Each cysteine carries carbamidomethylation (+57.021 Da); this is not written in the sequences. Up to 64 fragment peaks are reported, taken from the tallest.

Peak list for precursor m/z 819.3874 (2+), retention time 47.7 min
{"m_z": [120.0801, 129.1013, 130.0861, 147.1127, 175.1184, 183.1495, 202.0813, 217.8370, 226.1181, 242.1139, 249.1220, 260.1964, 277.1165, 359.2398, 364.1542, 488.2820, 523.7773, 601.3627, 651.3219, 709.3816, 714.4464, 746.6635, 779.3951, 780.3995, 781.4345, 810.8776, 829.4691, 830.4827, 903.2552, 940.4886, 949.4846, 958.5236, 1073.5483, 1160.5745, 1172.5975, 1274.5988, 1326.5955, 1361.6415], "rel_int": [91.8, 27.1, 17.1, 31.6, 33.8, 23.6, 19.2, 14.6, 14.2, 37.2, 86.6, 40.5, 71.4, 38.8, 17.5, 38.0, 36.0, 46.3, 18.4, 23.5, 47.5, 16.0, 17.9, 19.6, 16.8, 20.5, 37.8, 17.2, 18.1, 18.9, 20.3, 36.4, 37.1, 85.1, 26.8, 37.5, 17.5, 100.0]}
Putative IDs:
1) FESNSDEDILEAIR (near certain, 99%)
Modifications: none; Molecular formula: C69H108N18O28; Calculated mass: 1636.7580 Da; Matched intensity: 64%; Backbone bonds with an ion: 11 of 13; Protein match: PPM-type phosphatase domain-containing protein (ppm-1.d, Q95XK4); Protein's organism: Caenorhabditis elegans; Neutral mass: 1636.760 Da; Stretches of unproven order: F1-E2, A12-I13
Ions assigned: 120.08 = imm. F; 175.12 = y1; 202.08 = internal-SN; 249.12 = a2; 277.12 = b2; 359.24 = y3; 364.15 = b3; 488.28 = y4; 601.36 = y5; 714.45 = y6; 810.88 = precursor-NH3²⁺; 829.47 = y7; 958.52 = y8; 1073.55 = y9; 1160.57 = y10; 1274.60 = y11; 1361.64 = y12

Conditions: Organism(s): Caenorhabditis elegans. Recorded for this sample: material: embryos; treatment: heat stress (26 °C); extract: GFP-Trap immunoprecipitation. The digestion used trypsin. Acquisition: HCD on Orbitrap Exploris 480.